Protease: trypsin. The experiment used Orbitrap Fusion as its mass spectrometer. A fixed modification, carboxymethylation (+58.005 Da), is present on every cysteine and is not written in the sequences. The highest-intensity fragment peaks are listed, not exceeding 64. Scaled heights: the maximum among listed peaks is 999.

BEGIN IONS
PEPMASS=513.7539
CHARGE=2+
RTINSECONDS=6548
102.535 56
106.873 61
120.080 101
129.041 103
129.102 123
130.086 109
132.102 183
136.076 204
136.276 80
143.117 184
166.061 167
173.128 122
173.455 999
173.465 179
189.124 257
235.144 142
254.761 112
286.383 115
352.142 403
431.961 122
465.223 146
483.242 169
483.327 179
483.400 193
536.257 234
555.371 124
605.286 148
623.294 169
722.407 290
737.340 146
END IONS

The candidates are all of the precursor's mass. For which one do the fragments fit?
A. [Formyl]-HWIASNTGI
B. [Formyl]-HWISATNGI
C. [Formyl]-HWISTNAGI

It is A, [Formyl]-HWIASNTGI. Looking at matched b and y ions, we get 8 for A, 6 for B and 5 for C.

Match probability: 0.90
Ion assignments:
ion	m/z
b2	352.142
y2	189.124
b4	536.257
y1	132.102
b5	623.294
b1	166.061
b5-18	605.286
b3	465.223
b6	737.340